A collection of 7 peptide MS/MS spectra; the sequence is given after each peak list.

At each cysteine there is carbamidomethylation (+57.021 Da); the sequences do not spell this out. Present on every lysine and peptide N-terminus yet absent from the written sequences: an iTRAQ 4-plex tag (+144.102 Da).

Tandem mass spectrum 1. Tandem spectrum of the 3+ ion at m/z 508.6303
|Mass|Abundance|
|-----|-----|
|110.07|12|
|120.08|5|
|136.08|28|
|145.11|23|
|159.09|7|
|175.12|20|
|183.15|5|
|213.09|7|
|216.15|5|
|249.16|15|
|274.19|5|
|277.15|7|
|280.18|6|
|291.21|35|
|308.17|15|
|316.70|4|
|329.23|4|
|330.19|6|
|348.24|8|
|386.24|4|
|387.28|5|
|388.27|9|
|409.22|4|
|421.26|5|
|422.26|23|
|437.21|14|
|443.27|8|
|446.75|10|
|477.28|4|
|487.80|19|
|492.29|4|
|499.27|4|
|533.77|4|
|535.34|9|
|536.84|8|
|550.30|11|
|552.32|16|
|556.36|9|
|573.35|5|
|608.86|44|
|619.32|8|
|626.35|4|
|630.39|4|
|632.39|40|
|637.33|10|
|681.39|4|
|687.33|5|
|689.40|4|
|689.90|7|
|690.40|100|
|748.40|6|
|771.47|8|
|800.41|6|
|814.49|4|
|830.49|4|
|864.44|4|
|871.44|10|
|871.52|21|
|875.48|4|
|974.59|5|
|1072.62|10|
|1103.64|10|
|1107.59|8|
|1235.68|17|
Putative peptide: YLESVRPLMK
Probability: 99%
Interpreted peaks:
- y1 +K, 291.21
- y2 +M, 422.26
- y3 +L, 535.34
- y4 +P, 632.39
- y4++, 316.70
- y7 +SVR, 974.59
- y7++, 487.80
- y8 +E, 1103.64
- y8++, 552.32
- y9++ +L, 608.86
- b1 +Y, 308.17
- b2 +L, 421.26
- b3 +E, 550.30
- b4 +S, 637.33
- b6++ +VR, 446.75
- y1-NH3, 274.19
- y5-NH3, 771.47
- y5-NH3++, 386.24
- b4-H2O, 619.32
- b6-NH3, 875.48
- a1, 280.18
- immonium Y, 136.08
- tag ion, 145.11

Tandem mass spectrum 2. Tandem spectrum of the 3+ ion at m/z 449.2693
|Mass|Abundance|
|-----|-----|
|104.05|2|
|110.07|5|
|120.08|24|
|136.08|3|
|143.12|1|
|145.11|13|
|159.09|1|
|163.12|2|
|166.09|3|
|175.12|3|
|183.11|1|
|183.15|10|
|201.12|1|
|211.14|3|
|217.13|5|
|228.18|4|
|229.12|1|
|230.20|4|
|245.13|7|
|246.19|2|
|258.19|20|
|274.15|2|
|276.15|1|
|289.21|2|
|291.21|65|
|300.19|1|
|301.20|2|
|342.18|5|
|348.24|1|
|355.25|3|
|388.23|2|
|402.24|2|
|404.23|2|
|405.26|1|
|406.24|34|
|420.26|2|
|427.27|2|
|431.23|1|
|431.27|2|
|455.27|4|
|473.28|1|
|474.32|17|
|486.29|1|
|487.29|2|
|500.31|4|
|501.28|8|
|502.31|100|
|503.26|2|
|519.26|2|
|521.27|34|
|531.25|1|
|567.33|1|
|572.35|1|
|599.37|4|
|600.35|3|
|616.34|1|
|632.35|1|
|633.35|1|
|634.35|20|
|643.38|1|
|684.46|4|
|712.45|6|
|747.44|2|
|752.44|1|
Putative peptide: LPFPIIDDK
Probability: 99%
Interpreted peaks:
- y1 +K, 291.21
- y2 +D, 406.24
- y3 +D, 521.27
- y4 +I, 634.35
- y5 +I, 747.44
- b1 +L, 258.19
- b2 +P, 355.25
- b3 +F, 502.31
- b4 +P, 599.37
- b5 +I, 712.45
- y2-H2O, 388.23
- y3-H2O, 503.26
- y4-H2O, 616.34
- a1, 230.20
- a3, 474.32
- a5, 684.46
- PI-CO internal, 183.15
- ID-CO internal, 201.12
- PI internal, 211.14
- PF-CO internal, 217.13
- ID internal, 229.12
- PF internal, 245.13
- PFP internal, 342.18
- PFPI internal, 455.27
- immonium F, 120.08
- tag ion, 145.11

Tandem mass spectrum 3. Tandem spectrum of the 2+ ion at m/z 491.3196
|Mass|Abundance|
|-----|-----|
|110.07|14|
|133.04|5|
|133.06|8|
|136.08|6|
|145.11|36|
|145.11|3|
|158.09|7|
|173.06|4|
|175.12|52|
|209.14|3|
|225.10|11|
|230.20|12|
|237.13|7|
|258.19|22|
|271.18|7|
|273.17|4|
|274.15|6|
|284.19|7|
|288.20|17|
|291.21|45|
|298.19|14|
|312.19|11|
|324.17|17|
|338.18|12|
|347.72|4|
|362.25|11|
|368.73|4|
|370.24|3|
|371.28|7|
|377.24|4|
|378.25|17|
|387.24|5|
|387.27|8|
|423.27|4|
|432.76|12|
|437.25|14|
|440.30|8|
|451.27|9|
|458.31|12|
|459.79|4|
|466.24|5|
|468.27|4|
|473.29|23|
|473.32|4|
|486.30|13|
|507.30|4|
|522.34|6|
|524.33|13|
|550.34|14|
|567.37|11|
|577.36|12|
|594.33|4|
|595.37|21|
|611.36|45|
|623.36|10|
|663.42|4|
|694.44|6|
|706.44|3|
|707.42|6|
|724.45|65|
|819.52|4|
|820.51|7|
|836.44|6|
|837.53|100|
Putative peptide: LISHVIR
Probability: 99%
Interpreted peaks:
- y1 +R, 175.12
- y2 +I, 288.20
- y3 +V, 387.27
- y4 +H, 524.33
- y5 +S, 611.36
- y6 +I, 724.45
- b1 +L, 258.19
- b2 +I, 371.28
- b3 +S, 458.31
- b4 +H, 595.37
- b4++, 298.19
- b5 +V, 694.44
- b5++, 347.72
- y1-NH3, 158.09
- y2-NH3, 271.18
- y3-NH3, 370.24
- y4-NH3, 507.30
- y5-NH3, 594.33
- y6-H2O, 706.44
- y6-NH3, 707.42
- b3-H2O, 440.30
- b4-H2O, 577.36
- a1, 230.20
- a4, 567.37
- HV-CO internal, 209.14
- SH internal, 225.10
- HV internal, 237.13
- SHV internal, 324.17
- ISH internal, 338.18
- ISHV internal, 437.25
- immonium H, 110.07
- tag ion, 145.11

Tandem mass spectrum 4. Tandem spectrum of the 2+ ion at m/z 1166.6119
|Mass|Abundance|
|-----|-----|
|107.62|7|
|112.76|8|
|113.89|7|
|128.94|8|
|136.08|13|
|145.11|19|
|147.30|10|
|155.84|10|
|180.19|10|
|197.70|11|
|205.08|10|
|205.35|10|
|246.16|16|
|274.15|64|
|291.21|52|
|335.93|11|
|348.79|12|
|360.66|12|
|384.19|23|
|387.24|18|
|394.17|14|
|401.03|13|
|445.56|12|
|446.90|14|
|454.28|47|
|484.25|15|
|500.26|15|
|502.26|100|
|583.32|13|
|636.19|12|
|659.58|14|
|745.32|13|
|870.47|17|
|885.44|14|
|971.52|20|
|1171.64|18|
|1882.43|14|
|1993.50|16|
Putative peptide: EIDPGTQLYTVTSSLEYK
Probability: 99%
Interpreted peaks:
- y1 +K, 291.21
- y2 +Y, 454.28
- y3 +E, 583.32
- y6 +SSL, 870.47
- y7 +T, 971.52
- y9 +TV, 1171.64
- b1 +E, 274.15
- b2 +I, 387.24
- b3 +D, 502.26
- b7, 885.44
- b3-H2O, 484.25
- a1, 246.16
- PGTQ internal, 384.19
- immonium Y, 136.08
- tag ion, 145.11

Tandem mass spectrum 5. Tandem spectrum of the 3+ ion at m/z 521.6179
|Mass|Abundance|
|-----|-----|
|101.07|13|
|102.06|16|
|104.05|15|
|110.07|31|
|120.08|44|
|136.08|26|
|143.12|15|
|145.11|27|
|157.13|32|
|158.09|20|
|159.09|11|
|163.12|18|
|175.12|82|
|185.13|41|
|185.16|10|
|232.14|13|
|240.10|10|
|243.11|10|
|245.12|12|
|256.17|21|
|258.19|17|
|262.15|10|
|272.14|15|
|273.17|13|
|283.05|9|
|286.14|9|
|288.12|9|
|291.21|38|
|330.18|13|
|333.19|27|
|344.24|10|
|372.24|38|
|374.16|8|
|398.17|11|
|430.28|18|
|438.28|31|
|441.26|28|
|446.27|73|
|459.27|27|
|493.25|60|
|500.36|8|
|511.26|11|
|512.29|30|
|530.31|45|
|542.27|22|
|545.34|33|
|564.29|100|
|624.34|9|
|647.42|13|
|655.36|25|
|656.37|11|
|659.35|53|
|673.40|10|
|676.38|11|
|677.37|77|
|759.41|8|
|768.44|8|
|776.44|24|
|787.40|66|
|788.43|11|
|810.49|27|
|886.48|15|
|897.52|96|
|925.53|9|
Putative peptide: GAVSAEQVIAGFNR
Probability: 99%
Interpreted peaks:
- y1 +R, 175.12
- y4 +GFN, 493.25
- y5 +A, 564.29
- y6 +I, 677.37
- y7 +V, 776.44
- b2 +GA, 273.17
- b3 +V, 372.24
- b4 +S, 459.27
- b5 +A, 530.31
- b6 +E, 659.35
- b7 +Q, 787.40
- b8 +V, 886.48
- y1-NH3, 158.09
- y2-NH3, 272.14
- y7-NH3, 759.41
- b4-H2O, 441.26
- b5-H2O, 512.29
- a3, 344.24
- IA-CO internal, 157.13
- IA internal, 185.13
- SAE internal, 288.12
- immonium Q, 101.07
- immonium E, 102.06
- immonium F, 120.08
- tag ion, 145.11

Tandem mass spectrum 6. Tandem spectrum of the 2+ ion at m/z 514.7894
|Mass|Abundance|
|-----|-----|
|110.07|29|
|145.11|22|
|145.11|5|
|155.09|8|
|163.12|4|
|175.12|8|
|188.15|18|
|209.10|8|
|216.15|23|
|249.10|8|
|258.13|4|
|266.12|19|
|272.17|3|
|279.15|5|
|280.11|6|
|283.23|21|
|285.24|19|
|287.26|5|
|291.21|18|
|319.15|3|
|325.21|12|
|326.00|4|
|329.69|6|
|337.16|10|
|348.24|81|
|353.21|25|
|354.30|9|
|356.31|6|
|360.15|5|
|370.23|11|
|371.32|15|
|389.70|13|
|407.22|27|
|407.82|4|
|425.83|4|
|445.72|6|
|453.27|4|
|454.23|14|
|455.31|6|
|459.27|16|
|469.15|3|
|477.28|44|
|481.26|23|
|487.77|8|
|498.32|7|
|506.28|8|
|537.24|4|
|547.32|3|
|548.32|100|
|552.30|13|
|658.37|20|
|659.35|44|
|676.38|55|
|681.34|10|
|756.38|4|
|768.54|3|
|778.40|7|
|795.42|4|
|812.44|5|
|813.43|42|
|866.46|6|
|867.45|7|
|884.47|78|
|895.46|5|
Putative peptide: AHQAEGK
Probability: 99%
Interpreted peaks:
- y1 +K, 291.21
- y2 +G, 348.24
- y3 +E, 477.28
- y4 +A, 548.32
- y5 +Q, 676.38
- y6 +H, 813.43
- y6++, 407.22
- b1 +A, 216.15
- b2 +H, 353.21
- b3 +Q, 481.26
- b4 +A, 552.30
- b5 +E, 681.34
- y3-H2O, 459.27
- y5-H2O, 658.37
- y5-NH3, 659.35
- y5-H2O++, 329.69
- y6-H2O, 795.42
- a1, 188.15
- a2, 325.21
- a3, 453.27
- parent-NH3++, 506.28
- HQ internal, 266.12
- HQA internal, 337.16
- immonium H, 110.07
- tag ion, 145.11

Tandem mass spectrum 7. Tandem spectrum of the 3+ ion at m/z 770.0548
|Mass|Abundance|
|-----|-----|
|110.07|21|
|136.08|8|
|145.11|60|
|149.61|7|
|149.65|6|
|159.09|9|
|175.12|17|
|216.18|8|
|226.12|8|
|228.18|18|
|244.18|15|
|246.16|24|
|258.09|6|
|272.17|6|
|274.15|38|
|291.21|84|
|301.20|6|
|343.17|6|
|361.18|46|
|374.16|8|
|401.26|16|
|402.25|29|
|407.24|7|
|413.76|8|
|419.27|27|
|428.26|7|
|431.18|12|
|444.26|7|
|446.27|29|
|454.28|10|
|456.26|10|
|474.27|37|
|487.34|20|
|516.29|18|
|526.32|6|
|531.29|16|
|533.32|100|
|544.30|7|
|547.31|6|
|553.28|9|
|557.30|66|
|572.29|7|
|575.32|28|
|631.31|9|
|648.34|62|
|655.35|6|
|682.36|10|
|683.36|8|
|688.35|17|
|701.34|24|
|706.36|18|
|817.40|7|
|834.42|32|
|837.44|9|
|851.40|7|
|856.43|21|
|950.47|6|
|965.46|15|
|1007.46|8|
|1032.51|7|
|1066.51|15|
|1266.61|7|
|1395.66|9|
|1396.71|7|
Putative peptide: SGPWEPQSGPATLSSPANQPR
Probability: 90%
Interpreted peaks:
- y1 +R, 175.12
- y2 +P, 272.17
- y6, 682.36
- y8 +SS, 856.43
- y13++, 648.34
- b4, 572.29
- b5 +E, 701.34
- a4, 544.30
- immonium W, 159.09
- tag ion, 145.11

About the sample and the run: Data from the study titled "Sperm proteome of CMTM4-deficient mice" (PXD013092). This one is from Mus musculus. Sample conditions: material: sperm; itraq mix: Cmtm4 knockout and wild type. The digesting enzyme was trypsin. These spectra were measured on Q Exactive.